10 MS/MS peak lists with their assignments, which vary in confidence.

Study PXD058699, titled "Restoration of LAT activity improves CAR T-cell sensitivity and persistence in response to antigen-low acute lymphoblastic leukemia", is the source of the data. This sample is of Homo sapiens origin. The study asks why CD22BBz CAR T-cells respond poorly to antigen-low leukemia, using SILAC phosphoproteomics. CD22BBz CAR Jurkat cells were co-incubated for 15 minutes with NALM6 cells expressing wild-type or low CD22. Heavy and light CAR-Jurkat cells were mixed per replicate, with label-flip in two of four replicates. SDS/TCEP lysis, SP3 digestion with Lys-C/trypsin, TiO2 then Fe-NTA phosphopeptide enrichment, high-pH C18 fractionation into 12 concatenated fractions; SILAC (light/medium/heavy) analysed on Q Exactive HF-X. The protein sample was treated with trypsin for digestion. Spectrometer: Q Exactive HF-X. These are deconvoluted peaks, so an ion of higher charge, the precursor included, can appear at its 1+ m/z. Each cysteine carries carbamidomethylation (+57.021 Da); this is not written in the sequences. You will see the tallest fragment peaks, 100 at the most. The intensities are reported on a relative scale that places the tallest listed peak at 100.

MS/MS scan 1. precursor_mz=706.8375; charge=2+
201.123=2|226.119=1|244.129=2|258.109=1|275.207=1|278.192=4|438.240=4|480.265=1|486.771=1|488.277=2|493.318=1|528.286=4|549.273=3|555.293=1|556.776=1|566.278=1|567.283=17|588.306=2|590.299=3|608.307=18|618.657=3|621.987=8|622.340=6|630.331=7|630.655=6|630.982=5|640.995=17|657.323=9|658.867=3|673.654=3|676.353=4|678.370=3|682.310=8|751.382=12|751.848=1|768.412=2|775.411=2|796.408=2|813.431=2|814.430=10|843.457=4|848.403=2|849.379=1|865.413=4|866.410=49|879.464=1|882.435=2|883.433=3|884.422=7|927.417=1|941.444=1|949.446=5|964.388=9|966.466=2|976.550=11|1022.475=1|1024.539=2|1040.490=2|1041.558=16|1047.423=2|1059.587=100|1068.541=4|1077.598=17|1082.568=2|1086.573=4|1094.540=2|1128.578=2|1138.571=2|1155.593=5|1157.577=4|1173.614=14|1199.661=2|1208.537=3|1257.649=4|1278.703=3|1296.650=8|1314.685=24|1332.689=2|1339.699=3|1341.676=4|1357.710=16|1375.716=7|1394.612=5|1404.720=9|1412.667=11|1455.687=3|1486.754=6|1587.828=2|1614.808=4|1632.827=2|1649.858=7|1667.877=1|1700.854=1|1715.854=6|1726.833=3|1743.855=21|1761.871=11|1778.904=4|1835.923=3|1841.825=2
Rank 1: DLDKS[+79.9663]QEEIKK (good, 90%)
PTMs: phosphorylation on S5 | Molecular formula: C56H98N15O25P | Mass error: +0.6 ppm | Protein's organism: Homo sapiens | Neutral mass: 1411.660 Da
Marked peaks:
  275.207 y2
  941.444 y7
  843.457 y7-H3PO4
  1086.573 y9-H3PO4
  1199.661 y10-H3PO4
  927.417 b8-H3PO4
  1040.490 b9-H3PO4
  201.123 a2
  1412.667 parent

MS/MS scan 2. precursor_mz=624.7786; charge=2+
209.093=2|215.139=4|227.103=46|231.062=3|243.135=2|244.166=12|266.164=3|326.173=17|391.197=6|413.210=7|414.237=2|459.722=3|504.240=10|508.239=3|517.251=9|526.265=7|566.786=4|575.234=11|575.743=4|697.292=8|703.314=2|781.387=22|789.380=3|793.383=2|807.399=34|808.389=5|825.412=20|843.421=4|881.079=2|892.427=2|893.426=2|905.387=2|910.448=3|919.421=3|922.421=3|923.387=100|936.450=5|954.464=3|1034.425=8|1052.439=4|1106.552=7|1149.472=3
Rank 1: VPEPEGQTS[+79.9663]PK (good, 85%); VPEPEGQT[+79.9663]SPK (speculative, 15%)
Positional isomers that this scan does not fully resolve.
PTMs: phosphorylation on S9 | Molecular formula: C50H82N13O22P | Mass error: -0.7 ppm | Protein's organism: Homo sapiens | Neutral mass: 1247.543 Da
Marked peaks under the best match:
  244.166 y2
  697.292 y6
  923.387 y8
  1052.439 y9
  1149.472 y10
  575.234 y10^2
  326.173 b3
  414.237 y4-H3PO4
  825.412 y8-H3PO4
  905.387 y8-H2O
  413.210 y8-H3PO4^2
  954.464 y9-H3PO4
  1034.425 y9-H2O
  526.265 y10-H3PO4^2
  209.093 internal PE-H2O
  227.103 internal PE

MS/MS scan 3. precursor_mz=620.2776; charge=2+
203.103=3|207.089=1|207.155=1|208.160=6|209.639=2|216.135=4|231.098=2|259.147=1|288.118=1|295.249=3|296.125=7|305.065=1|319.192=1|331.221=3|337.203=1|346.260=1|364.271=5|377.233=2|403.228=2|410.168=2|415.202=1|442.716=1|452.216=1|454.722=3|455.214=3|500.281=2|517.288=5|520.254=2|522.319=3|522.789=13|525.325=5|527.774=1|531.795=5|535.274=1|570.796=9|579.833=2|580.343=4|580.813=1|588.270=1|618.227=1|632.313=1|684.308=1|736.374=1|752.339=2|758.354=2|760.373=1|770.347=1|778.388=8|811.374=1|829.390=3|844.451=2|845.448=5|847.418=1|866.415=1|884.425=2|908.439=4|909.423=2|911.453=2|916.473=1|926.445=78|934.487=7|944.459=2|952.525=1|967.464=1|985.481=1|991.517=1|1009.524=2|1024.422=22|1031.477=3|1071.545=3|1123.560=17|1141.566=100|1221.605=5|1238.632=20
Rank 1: SKPAGS[+79.9663]DGERR (firm, 99%)
PTMs: phosphorylation on S6 | Molecular formula: C45H79N18O21P | Mass error: +0.1 ppm | Protein's organism: Homo sapiens | Neutral mass: 1238.541 Da
Marked peaks:
  331.221 y2
  517.288 y4
  632.313 y5
  1024.422 y9
  216.135 b2
  758.354 y7-H3PO4
  829.390 y8-H3PO4
  415.202 y8-H3PO4^2
  926.445 y9-H3PO4
  527.774 y10-H3PO4^2
  967.464 b10-H3PO4

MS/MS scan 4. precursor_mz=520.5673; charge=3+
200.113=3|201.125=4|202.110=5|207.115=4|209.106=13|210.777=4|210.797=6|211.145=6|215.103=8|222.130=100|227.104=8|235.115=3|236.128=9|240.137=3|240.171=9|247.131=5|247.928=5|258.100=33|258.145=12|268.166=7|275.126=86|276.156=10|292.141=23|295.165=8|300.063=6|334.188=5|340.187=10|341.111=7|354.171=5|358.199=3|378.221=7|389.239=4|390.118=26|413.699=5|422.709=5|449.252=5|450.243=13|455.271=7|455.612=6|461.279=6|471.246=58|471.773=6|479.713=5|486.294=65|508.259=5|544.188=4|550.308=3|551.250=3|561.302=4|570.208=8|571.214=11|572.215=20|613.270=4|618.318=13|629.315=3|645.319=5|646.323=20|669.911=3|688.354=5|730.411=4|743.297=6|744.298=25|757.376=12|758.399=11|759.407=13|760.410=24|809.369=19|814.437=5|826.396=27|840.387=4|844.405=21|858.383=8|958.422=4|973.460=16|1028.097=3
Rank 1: HHPVFSS[+79.9663]SDPLEK (fair, 75%); HHPVFS[+79.9663]SSDPLEK (speculative, 15%); HHPVFSSS[+79.9663]DPLEK (speculative, 5%)
Positional isomers that this scan does not fully resolve.
Protein's organism: Homo sapiens | Neutral mass: 1558.680 Da
Marked peaks under the best match:
  276.156 y2
  389.239 y3
  486.294 y4
  688.354 y6
  275.126 b2
  471.246 b4
  236.128 b4^2
  618.318 b5
  258.145 y2-H2O
  757.376 y7-H3PO4
  844.405 y8-H3PO4
  422.709 y8-H3PO4^2
  354.171 b3-H2O
  247.131 a2
  334.188 internal HPV
  340.187 internal PLE

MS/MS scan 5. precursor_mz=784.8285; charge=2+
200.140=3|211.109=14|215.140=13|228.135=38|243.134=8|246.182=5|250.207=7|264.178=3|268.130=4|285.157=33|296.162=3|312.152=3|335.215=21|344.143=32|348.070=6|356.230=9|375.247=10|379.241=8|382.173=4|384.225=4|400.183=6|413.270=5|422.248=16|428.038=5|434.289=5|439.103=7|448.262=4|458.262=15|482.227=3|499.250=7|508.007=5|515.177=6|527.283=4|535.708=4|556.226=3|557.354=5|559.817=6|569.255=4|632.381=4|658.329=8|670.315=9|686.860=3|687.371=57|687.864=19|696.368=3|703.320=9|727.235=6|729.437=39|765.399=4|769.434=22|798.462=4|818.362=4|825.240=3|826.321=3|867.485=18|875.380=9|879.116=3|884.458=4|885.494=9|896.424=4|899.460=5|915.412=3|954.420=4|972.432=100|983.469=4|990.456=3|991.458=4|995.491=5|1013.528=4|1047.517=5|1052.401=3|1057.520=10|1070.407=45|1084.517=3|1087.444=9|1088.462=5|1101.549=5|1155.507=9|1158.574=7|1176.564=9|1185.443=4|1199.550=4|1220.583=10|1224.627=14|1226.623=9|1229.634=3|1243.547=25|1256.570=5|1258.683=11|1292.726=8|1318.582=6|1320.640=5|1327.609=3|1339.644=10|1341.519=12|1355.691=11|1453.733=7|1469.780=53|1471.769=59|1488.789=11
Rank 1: VQGVDPGCMS[+79.9663]PDVK (firm, 99%)
PTMs: phosphorylation on S10 | Molecular formula: C61H102N17O25PS2 | Mass error: +0.8 ppm | Protein's organism: Homo sapiens | Neutral mass: 1567.642 Da
Marked peaks:
  246.182 y2
  458.262 y4
  1070.407 y9
  535.708 y9^2
  1185.443 y10
  1341.519 y12
  228.135 b2
  285.157 b3
  384.225 b4
  499.250 b5
  527.283 y5-H3PO4
  658.329 y6-H3PO4
  818.362 y7-H3PO4
  875.380 y8-H3PO4
  972.432 y9-H3PO4
  1052.401 y9-H2O
  1243.547 y12-H3PO4
  211.109 b2-NH3
  268.130 b3-NH3
  482.227 b5-NH3
  200.140 a2
  356.230 a4
  400.183 internal QGVD

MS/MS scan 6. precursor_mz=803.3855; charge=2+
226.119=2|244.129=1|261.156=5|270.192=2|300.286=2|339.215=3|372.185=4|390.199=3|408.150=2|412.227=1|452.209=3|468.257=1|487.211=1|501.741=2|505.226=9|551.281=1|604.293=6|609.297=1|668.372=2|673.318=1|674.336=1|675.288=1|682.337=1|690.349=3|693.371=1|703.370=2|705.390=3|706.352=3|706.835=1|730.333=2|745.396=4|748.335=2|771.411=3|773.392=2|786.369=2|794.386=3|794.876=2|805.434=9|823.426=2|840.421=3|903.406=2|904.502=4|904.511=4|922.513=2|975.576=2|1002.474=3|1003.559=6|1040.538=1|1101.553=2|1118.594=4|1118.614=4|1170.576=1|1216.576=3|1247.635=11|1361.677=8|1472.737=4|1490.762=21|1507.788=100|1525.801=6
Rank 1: RLS[+79.9663]ESLHVVDENK (firm, 98%)
PTMs: phosphorylation on S3 | Molecular formula: C64H109N20O26P | Mass error: +0.3 ppm | Protein's organism: Homo sapiens | Neutral mass: 1604.756 Da
Marked peaks:
  261.156 y2
  390.199 y3
  505.226 y4
  604.293 y5
  703.370 y6
  840.421 y7
  1040.538 y9
  270.192 b2
  903.406 b7
  452.209 b7^2
  1002.474 b8
  501.741 b8^2
  1101.553 b9
  551.281 b9^2
  1216.576 b10
  673.318 b11^2
  730.333 b12^2
  244.129 y2-NH3
  372.185 y3-H2O
  487.211 y4-H2O
  339.215 b3-H3PO4
  468.257 b4-H3PO4
  668.372 b6-H3PO4
  748.335 b6-H2O
  805.434 b7-H3PO4
  904.502 b8-H3PO4
  1003.559 b9-H3PO4
  1118.594 b10-H3PO4
  1247.635 b11-H3PO4
  1361.677 b12-H3PO4
  794.386 parent-H2O^2
  794.876 parent-NH3^2

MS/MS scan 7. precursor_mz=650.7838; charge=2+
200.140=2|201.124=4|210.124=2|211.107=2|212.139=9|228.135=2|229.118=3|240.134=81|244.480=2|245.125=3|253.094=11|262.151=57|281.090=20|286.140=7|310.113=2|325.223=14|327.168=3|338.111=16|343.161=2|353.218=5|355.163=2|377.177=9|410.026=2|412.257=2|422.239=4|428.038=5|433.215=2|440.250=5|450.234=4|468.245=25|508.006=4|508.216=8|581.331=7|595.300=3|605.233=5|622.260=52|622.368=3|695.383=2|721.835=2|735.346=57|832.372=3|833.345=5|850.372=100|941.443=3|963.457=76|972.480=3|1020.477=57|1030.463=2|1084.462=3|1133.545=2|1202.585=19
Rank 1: S[+79.9663]LGLDINMDSR (firm, 99%)
PTMs: phosphorylation on S1 | Molecular formula: C49H86N15O22PS | Mass error: +0.0 ppm | Protein's organism: Homo sapiens | Neutral mass: 1299.553 Da
Marked peaks:
  262.151 y2
  377.177 y3
  508.216 y4
  622.260 y5
  735.346 y6
  850.372 y7
  963.457 y8
  1020.477 y9
  281.090 b2
  338.111 b3
  245.125 y2-NH3
  605.233 y5-NH3
  833.345 y7-NH3
  240.134 b3-H3PO4
  353.218 b4-H3PO4
  468.245 b5-H3PO4
  581.331 b6-H3PO4
  941.443 b9-H3PO4
  253.094 a2
  310.113 a3
  200.140 internal IN-CO
  201.124 internal LD-CO
  228.135 internal IN
  229.118 internal LD
  286.140 internal GLD
  343.161 internal DIN

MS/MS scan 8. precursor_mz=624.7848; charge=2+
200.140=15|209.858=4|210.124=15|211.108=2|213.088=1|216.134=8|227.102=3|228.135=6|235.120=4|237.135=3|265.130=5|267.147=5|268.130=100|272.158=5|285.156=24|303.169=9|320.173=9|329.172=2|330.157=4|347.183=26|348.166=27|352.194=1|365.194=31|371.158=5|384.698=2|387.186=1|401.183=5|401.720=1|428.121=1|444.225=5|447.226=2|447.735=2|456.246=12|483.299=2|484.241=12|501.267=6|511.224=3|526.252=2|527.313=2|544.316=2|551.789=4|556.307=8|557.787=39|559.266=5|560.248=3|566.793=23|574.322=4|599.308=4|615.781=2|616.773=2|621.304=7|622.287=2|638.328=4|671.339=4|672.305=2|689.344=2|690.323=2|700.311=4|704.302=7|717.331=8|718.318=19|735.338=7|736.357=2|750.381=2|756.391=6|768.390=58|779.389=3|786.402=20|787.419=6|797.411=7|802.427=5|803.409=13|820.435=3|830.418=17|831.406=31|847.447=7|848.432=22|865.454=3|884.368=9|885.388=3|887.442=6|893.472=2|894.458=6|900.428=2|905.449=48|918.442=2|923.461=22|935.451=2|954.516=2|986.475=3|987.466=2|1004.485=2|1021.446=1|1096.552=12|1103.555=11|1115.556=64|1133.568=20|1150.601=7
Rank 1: QVHPDTGISS[+79.9663]K (good, 95%)
PTMs: phosphorylation on S10 | Molecular formula: C49H82N15O21P | Mass error: +0.3 ppm | Neutral mass: 1247.555 Da
Marked peaks:
  672.305 y6
  884.368 y8
  1021.446 y9
  511.224 y9^2
  228.135 b2
  365.194 b3
  735.338 b7
  848.432 b8
  935.451 b9
  216.134 y2-H3PO4
  303.169 y3-H3PO4
  237.135 y5-H3PO4^2
  574.322 y6-H3PO4
  689.344 y7-H3PO4
  786.402 y8-H3PO4
  923.461 y9-H3PO4
  210.124 b2-H2O
  211.108 b2-NH3
  347.183 b3-H2O
  348.166 b3-NH3
  559.266 b5-H2O
  560.248 b5-NH3
  717.331 b7-H2O
  718.318 b7-NH3
  830.418 b8-H2O
  831.406 b8-NH3
  918.442 b9-NH3
  1004.485 b10-H3PO4
  200.140 a2
  820.435 a8
  615.781 parent-H2O^2
  371.158 internal PDTG
  387.186 internal DTGI
  484.241 internal PDTGI

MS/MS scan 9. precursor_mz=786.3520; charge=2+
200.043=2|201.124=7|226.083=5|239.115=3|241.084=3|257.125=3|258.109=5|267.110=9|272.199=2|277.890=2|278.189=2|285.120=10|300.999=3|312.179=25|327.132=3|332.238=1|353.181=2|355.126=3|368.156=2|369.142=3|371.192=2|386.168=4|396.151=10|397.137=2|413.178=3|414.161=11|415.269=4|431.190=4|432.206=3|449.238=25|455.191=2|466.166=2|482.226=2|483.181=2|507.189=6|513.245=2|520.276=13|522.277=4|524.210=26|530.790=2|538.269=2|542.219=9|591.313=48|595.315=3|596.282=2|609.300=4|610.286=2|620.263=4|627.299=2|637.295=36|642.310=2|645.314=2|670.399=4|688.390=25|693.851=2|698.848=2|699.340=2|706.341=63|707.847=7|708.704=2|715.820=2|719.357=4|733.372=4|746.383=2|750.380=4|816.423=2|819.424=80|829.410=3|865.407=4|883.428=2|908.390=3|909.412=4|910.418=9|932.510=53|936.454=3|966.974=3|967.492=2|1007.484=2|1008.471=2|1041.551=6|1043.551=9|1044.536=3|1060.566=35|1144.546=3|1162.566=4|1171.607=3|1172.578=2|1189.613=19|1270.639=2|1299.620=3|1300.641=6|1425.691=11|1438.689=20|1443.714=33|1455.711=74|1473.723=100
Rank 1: SS[+79.9663]QEQLLDAAHHR (fair, 70%); S[+79.9663]SQEQLLDAAHHR (speculative, 25%)
Positional isomers that this scan does not fully resolve.
Protein's organism: Homo sapiens | Neutral mass: 1570.689 Da
Marked peaks under the best match:
  312.179 y2
  449.238 y3
  520.276 y4
  591.313 y5
  706.341 y6
  819.424 y7
  932.510 y8
  1060.566 y9
  530.790 y9^2
  1189.613 y10
  595.315 y10^2
  1043.551 y9-NH3
  522.277 y9-NH3^2
  1171.607 y10-H2O
  1172.578 y10-NH3
  1300.641 y11-NH3
  693.851 y12-H3PO4^2
  285.120 b3-H3PO4
  414.161 b4-H3PO4
  542.219 b5-H3PO4
  883.428 b8-H3PO4
  1299.620 b12-H3PO4
  258.109 internal QE
  353.181 internal EQL-H2O
  368.156 internal QEQ-H2O
  371.192 internal EQL
  386.168 internal QEQ

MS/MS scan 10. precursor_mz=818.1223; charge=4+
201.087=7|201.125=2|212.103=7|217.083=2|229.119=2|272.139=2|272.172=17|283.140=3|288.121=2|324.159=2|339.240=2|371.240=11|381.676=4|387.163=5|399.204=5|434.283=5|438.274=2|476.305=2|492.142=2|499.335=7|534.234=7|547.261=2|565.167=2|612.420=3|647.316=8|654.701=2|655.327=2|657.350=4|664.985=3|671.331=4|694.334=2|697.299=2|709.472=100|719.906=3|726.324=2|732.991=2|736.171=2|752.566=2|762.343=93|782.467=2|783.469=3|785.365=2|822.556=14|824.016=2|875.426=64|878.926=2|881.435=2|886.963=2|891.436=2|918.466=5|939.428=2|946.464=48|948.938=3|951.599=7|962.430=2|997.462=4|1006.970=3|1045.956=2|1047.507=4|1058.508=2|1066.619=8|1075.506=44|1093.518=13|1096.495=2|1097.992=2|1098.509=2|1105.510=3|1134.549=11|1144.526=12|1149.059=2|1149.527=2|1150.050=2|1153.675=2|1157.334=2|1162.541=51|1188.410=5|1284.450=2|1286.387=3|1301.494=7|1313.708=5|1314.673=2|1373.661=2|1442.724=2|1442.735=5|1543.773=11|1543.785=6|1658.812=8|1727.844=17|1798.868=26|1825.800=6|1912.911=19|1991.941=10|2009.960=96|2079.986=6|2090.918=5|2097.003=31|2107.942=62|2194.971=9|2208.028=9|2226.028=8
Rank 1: RDDFLDLAESPNAS[+79.9663]DTECSDEIPLKVPR (firm, 98%)
PTMs: phosphorylation on S14 | Molecular formula: C134H214N37O54PS | Mass error: +0.2 ppm | Protein's organism: Homo sapiens | Neutral mass: 3268.460 Da
Marked peaks:
  272.172 y2
  371.240 y3
  499.335 y4
  612.420 y5
  709.472 y6
  822.556 y7
  951.599 y8
  476.305 y8^2
  1066.619 y9
  657.350 y11^2
  1442.735 y12
  1543.773 y13
  1658.812 y14
  1825.800 y15
  2107.942 y18
  2194.971 y19
  1097.992 y19^2
  272.139 b2
  387.163 b3
  534.234 b4
  647.316 b5
  324.159 b5^2
  762.343 b6
  381.676 b6^2
  875.426 b7
  946.464 b8
  1075.506 b9
  1162.541 b10
  1727.844 y15-H3PO4
  1798.868 y16-H3PO4
  1912.911 y17-H3PO4
  2009.960 y18-H3PO4
  2090.918 y18-NH3
  1045.956 y18-NH3^2
  2097.003 y19-H3PO4
  2226.028 y20-H3PO4
  1144.526 b10-H2O
  918.466 a8
  1047.507 a9
  1134.549 a10
  201.087 internal AE
  201.125 internal LD-CO
  212.103 internal PN
  217.083 internal ES
  229.119 internal LD
  283.140 internal PNA
  288.121 internal AES
  339.240 internal PLK
  492.142 internal ECSD
  565.167 internal PNAS[+79.9663]D